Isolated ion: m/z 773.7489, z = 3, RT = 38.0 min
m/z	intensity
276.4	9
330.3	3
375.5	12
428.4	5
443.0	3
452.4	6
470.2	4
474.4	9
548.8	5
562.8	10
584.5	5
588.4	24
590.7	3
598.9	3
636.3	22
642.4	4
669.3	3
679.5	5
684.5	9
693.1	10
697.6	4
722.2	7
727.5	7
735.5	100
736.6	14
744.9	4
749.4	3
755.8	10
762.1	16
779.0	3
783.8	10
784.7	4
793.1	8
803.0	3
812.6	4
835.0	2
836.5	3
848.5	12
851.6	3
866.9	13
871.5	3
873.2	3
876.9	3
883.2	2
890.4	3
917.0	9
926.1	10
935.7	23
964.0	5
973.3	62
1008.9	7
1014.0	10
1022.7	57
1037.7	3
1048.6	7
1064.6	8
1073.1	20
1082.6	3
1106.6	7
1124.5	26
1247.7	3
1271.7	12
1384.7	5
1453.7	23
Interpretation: EGSPVNLGEQIFLSIFNVVTR [99%]
Explained intensity: 75%
Cleavages seen: 14 of 20
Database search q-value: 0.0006
Neutral mass: 2318.225 Da
Annotation: 735.5 (y6); 973.3 (b18++); 1022.7 (b19++); 1124.5 (b11); 588.4 (y5); 935.7 (y8); 1453.7 (b14-H2O); 636.3 (b12++); 1073.1 (b20++); 866.9 (b16++); 375.5 (y3); 848.5 (y7); 1271.7 (b12); 693.1 (b13++); 783.8 (y13++); 562.8 (b11++); 276.4 (y2); 917.0 (y16-H2O++ or y16-NH3++); 474.4 (y4); 793.1 (b15++); 727.5 (b14-H2O++); 1048.6 (y9); 1106.6 (b11-H2O); 452.4 (b5-H2O); 1384.7 (b13); 679.5 (b7-H2O); 584.5 (b6); 697.6 (b7); 470.2 (b5)

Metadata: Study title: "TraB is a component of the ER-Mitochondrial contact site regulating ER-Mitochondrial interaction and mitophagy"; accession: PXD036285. Source organism: Arabidopsis thaliana. Sample details: material: cell suspension culture; strain: PSB-D. Protease: trypsin. The instrument was LTQ Orbitrap Velos. Expect fragment mass errors of up to 0.5 m/z.